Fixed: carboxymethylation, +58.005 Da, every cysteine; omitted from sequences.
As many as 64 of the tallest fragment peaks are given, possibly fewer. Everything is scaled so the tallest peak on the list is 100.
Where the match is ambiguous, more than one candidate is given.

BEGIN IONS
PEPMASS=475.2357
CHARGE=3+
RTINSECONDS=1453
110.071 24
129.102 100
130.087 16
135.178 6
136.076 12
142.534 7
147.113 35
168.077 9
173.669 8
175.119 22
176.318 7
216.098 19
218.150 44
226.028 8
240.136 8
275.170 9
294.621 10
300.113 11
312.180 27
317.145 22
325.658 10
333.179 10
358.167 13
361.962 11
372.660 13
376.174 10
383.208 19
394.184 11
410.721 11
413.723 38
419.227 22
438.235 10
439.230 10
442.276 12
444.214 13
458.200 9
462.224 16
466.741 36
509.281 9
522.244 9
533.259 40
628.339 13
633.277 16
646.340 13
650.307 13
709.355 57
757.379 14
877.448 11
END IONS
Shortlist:
- QQHQQQLAEDAK (secure, 99%)
Mods: none; Formula: C58H94N20O22; Precursor mass error: +0.1 ppm; Matched intensity: 49%; Bond coverage: 9 of 11; Taxon: Homo sapiens; Stretches of unproven order: Q1-H3
Annotation: imm(H) = 110.071, y1-H2O = 129.102, y1-NH3 = 130.087, y1 = 147.113, y2 = 218.150, b5-NH3 2+ = 317.145, b5 2+ = 325.658, y3 = 333.179, b3-H2O = 376.174, b3 = 394.184, y4-H2O = 444.214, y4 = 462.224, b4 = 522.244, y5 = 533.259, y6-H2O = 628.339, b5-NH3 = 633.277, y6 = 646.340, b5 = 650.307, y7-NH3 = 757.379

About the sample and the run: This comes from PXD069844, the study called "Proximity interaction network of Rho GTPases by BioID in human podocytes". The sample derives from Homo sapiens. Experimental condition: material: immortalized podocytes, streptavidin pulldown; treatment: BioID bait Rac1; genotype: nucleotide-free mutant. Enzyme used for proteolysis: trypsin. Acquisition instrument: Orbitrap Fusion.